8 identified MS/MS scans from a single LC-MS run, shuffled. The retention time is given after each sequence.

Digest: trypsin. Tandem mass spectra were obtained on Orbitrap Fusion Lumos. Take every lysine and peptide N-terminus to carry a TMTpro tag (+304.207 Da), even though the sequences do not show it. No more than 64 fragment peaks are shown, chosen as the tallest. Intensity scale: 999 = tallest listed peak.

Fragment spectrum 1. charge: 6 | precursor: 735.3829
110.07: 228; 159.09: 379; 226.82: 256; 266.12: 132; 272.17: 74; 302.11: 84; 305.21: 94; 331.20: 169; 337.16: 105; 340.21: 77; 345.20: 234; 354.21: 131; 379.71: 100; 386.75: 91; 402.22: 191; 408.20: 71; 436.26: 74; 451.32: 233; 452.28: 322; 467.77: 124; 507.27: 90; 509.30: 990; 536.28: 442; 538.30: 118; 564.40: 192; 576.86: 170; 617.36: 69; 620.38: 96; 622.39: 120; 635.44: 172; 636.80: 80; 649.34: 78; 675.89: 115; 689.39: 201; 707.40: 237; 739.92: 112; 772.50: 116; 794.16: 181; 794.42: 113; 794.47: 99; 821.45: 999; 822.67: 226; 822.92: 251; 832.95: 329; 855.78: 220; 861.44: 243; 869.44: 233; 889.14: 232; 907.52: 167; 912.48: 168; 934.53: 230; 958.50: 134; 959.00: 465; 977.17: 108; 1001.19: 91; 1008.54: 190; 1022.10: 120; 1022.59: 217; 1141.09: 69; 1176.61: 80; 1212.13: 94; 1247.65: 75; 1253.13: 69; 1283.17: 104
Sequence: FGPTNIWDTAAGHAVAAAAGAHVHDWQGKPLDYTPR
Conf.: 99%
Fragment matches: 110.07 = imm H, 159.09 = imm W, 266.12 = internal AGH, 272.17 = y2, 302.11 = internal WD, 305.21 = cleaved tag, 337.16 = internal AAGH, 452.28 = b1, 509.30 = b2, 536.28 = y4, 675.89 = y9^2, 689.39 = b4-H2O, 707.40 = b4, 739.92 = y10^2, 821.45 = b5, 832.95 = y11^2, 855.78 = y21^3, 861.44 = y7, 912.48 = y23^3, 934.53 = b6, 959.00 = y13^2, 1008.54 = y14^2, 1141.09 = y17^2, 1176.61 = y18^2, 1212.13 = y19^2, 1247.65 = y20^2, 1283.17 = y21^2
Eluted at 83.7 min

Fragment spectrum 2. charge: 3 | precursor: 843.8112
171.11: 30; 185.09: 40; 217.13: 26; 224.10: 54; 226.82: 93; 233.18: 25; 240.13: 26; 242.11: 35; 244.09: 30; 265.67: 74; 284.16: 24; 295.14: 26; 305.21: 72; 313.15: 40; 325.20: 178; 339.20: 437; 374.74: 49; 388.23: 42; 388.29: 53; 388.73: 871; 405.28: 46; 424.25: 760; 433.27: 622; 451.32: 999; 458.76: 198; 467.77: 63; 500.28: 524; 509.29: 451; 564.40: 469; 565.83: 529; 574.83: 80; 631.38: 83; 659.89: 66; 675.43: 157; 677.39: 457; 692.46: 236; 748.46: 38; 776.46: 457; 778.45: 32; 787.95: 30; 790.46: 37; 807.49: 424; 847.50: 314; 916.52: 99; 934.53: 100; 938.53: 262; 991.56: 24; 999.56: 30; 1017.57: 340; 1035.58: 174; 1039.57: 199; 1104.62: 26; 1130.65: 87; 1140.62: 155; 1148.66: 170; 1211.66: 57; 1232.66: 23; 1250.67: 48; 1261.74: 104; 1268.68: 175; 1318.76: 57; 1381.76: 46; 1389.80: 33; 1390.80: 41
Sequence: QPFVASTLLGATTMDQLK
Conf.: 99%
Fragment matches: 171.11 = internal VA, 244.09 = internal DQ, 305.21 = cleaved tag, 405.28 = a1, 433.27 = b1, 451.32 = y1, 564.40 = y2, 675.43 = y3-NH3, 677.39 = b3, 692.46 = y3, 748.46 = a4, 776.46 = b4, 790.46 = y4-NH3, 807.49 = y4, 847.50 = b5, 916.52 = b6-H2O, 934.53 = b6, 938.53 = y5, 1017.57 = b7-H2O, 1035.58 = b7, 1039.57 = y6, 1130.65 = b8-H2O, 1140.62 = y7, 1148.66 = b8, 1211.66 = y8, 1250.67 = y9-H2O, 1261.74 = b9, 1268.68 = y9, 1318.76 = b10, 1381.76 = y10, 1389.80 = b11, 1390.80 = b11 iso1
Eluted at 87.9 min

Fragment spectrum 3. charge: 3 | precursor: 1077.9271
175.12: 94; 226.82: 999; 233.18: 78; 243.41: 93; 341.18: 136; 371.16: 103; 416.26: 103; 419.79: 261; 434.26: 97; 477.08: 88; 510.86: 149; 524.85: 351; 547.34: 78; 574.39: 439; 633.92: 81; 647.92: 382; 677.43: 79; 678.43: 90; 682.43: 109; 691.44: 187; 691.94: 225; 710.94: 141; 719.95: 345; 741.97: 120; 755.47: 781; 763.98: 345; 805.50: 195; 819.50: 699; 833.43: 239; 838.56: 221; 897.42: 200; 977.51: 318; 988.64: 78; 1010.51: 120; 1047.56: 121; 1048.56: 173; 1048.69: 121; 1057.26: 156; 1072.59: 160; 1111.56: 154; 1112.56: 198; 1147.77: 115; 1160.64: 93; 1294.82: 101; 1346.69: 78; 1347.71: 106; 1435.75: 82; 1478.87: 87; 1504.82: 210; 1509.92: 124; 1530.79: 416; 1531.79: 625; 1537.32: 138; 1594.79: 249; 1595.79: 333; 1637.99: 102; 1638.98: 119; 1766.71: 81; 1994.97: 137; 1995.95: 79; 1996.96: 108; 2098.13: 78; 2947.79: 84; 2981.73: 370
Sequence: TKPIVFSGAQPSGELTIGNYM[Oxidation]GALR
Conf.: 99%
Fragment matches: 175.12 = y1, 371.16 = internal PSGE, 416.26 = y4, 419.79 = b2^2, 524.85 = b4^2, 574.39 = b5^2, 647.92 = b6^2, 682.43 = b7-H2O^2, 691.44 = b7^2, 691.94 = b7^2 iso1, 710.94 = b8-H2O^2, 719.95 = b8^2, 755.47 = b9^2, 819.50 = b10^2, 833.43 = y8-CH4SO, 838.56 = b2, 897.42 = y8, 1010.51 = y9, 1047.56 = y10-CH4SO, 1048.69 = b4, 1111.56 = y10, 1112.56 = y10 iso1, 1147.77 = b5, 1160.64 = y11-CH4SO, 1509.92 = b9, 1530.79 = y15-CH4SO, 1531.79 = y15-CH4SO iso1, 1594.79 = y15, 1595.79 = y15 iso1, 1637.99 = b10
Eluted at 77.2 min

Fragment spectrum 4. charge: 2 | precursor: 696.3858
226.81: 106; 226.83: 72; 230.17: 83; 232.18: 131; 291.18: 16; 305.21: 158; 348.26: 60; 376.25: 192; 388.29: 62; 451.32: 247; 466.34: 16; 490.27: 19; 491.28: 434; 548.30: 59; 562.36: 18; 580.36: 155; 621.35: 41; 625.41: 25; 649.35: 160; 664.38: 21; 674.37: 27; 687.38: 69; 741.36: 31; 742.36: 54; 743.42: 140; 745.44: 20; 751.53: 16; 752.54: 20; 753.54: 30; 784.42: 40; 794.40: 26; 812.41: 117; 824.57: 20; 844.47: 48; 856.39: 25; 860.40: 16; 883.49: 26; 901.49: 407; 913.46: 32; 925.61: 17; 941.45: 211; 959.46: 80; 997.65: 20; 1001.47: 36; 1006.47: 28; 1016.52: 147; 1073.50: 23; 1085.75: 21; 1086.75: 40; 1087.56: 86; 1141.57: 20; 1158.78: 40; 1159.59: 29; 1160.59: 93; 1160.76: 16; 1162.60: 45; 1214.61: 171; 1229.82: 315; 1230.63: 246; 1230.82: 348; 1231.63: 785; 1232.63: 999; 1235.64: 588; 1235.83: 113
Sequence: ADGTYEK
Conf.: 99%
Fragment matches: 305.21 = cleaved tag, 348.26 = a1, 376.25 = b1, 451.32 = y1, 491.28 = b2, 548.30 = b3, 562.36 = y2-H2O, 580.36 = y2, 621.35 = a4, 649.35 = b4, 687.38 = p-H2O^2, 743.42 = y3, 784.42 = a5, 794.40 = b5-H2O, 812.41 = b5, 844.47 = y4, 883.49 = y5-H2O, 901.49 = y5, 913.46 = a6, 941.45 = b6, 1016.52 = y6
Eluted at 40.1 min

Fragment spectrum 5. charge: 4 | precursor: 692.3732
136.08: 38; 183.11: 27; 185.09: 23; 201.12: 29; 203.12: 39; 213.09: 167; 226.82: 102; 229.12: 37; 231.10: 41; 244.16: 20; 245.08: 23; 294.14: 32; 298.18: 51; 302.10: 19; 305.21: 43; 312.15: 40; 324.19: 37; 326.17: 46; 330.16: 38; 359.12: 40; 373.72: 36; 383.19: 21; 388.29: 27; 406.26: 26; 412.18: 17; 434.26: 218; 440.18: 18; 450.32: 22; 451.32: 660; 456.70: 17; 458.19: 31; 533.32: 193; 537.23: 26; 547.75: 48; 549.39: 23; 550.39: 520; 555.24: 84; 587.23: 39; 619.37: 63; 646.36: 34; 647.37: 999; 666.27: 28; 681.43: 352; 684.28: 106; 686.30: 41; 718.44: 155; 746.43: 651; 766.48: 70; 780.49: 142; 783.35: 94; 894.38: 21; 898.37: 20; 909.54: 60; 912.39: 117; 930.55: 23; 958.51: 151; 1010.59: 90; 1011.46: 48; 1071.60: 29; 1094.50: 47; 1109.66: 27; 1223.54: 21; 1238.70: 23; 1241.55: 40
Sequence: EVNVPDIGGDEVEVTEVMVK
Conf.: 99%
Fragment matches: 183.11 = internal VT-H2O, 185.09 = internal PD-CO, 201.12 = internal VT, 213.09 = internal PD, 229.12 = internal DI, 231.10 = internal TE, 245.08 = internal DE, 302.10 = internal GDE, 305.21 = cleaved tag, 312.15 = internal VPD, 326.17 = internal PDI, 330.16 = internal EVT, 359.12 = internal GGDE, 383.19 = internal PDIG, 406.26 = a1, 434.26 = b1, 451.32 = y1, 533.32 = b2, 550.39 = y2, 555.24 = internal PDIGGD, 619.37 = a3, 647.37 = b3, 681.43 = y3, 718.44 = a4, 746.43 = b4, 780.49 = y4, 909.54 = y5, 958.51 = b6, 1010.59 = y6, 1071.60 = b7, 1109.66 = y7, 1238.70 = y8
Eluted at 83.9 min

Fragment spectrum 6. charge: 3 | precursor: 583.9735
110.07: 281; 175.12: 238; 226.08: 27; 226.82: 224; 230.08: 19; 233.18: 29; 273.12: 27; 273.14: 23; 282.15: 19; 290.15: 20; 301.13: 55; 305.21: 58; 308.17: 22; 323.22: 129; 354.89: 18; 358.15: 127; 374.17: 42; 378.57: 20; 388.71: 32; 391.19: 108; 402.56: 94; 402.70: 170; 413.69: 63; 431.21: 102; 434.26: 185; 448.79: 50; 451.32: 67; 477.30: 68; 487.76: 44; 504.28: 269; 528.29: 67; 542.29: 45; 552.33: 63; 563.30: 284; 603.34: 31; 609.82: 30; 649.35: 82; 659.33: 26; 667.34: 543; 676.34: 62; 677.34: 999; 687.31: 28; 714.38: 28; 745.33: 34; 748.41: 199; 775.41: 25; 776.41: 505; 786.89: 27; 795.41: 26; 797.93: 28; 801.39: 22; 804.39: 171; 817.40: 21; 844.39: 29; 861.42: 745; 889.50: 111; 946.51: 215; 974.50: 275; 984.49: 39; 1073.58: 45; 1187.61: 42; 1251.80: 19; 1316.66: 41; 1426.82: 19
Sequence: EENVIGHYITDR
Conf.: 99%
Fragment matches: 110.07 = imm H, 175.12 = y1, 273.12 = y2-NH3, 273.14 = internal HY-CO, 290.15 = y2, 301.13 = internal HY, 305.21 = cleaved tag, 308.17 = internal IGH, 358.15 = internal GHY, 374.17 = y3-NH3, 391.19 = y3, 402.70 = y6^2, 431.21 = y7^2, 434.26 = b1, 487.76 = y8^2, 504.28 = y4, 542.29 = b7^2, 563.30 = b2, 649.35 = a3, 659.33 = b3-H2O, 667.34 = y5, 677.34 = b3, 748.41 = a4, 776.41 = b4, 804.39 = y6, 844.39 = y7-NH3, 861.42 = y7, 889.50 = b5, 946.51 = b6, 974.50 = y8, 1073.58 = y9, 1187.61 = y10, 1316.66 = y11
Eluted at 59.8 min

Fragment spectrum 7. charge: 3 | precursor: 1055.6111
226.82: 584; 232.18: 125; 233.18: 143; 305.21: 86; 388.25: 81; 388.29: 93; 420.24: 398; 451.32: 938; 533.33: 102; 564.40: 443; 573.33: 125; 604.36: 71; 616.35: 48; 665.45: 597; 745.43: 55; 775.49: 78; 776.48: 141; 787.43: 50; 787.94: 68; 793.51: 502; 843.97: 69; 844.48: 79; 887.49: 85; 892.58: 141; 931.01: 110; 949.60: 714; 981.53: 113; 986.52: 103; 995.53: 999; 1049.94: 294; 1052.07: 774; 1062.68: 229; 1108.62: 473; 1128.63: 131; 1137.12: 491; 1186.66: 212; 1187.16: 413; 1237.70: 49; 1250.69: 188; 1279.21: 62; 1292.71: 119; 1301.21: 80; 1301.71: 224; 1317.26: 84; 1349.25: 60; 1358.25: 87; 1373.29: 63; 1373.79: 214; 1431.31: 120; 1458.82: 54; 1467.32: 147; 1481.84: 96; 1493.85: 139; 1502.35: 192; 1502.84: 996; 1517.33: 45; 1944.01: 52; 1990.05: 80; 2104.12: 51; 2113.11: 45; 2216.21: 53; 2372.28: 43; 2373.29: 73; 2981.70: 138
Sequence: DIANTGLRPVMTLSSEIIGVQTLK
Conf.: 99%
Fragment matches: 305.21 = cleaved tag, 388.25 = y4-H2O^2, 420.24 = b1, 451.32 = y1, 533.33 = b2, 564.40 = y2, 573.33 = b8^2, 604.36 = b3, 665.45 = y3, 775.49 = y4-H2O, 776.48 = y4-NH3, 787.43 = b12^2, 787.94 = b12^2 iso1, 793.51 = y4, 843.97 = b13^2, 844.48 = b13^2 iso1, 887.49 = b14^2, 892.58 = y5, 931.01 = b15^2, 949.60 = y6, 986.52 = b16-H2O^2, 995.53 = b16^2, 1049.94 = p-NH3^3, 1052.07 = b17^2, 1062.68 = y7, 1108.62 = b18^2, 1128.63 = b8-NH3, 1137.12 = b19^2, 1186.66 = b20^2, 1187.16 = b20^2 iso1, 1250.69 = b21^2, 1301.21 = b22^2, 1301.71 = b22^2 iso1, 1349.25 = b23-NH3^2, 1373.29 = y23^2, 1990.05 = b16, 2216.21 = b18
Eluted at 89.3 min

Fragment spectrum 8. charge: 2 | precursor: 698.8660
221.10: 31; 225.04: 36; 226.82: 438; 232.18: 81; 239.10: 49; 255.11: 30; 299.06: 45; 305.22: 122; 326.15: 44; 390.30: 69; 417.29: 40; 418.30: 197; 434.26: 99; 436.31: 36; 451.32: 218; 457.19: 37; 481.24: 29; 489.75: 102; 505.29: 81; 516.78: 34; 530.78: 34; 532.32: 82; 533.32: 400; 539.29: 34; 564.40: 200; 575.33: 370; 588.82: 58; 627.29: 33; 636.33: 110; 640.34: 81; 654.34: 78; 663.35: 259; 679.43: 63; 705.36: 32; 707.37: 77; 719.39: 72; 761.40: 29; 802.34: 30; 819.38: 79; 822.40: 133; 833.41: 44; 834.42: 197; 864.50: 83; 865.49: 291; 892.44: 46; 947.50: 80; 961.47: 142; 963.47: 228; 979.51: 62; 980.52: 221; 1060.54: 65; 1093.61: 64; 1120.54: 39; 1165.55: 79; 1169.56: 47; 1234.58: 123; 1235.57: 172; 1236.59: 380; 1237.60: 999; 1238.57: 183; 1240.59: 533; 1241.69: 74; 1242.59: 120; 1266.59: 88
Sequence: EAMADRVVMA
Conf.: 99%
Fragment matches: 221.10 = y2, 305.22 = cleaved tag, 434.26 = b1, 481.24 = b6-NH3^2, 489.75 = b6^2, 505.29 = b2, 530.78 = b7-NH3^2, 539.29 = b7^2, 575.33 = y5, 588.82 = b8^2, 636.33 = b3, 654.34 = b9^2, 707.37 = b4, 761.40 = y7, 822.40 = b5, 892.44 = y8, 961.47 = b6-NH3, 963.47 = y9, 1060.54 = b7-NH3
Eluted at 57.0 min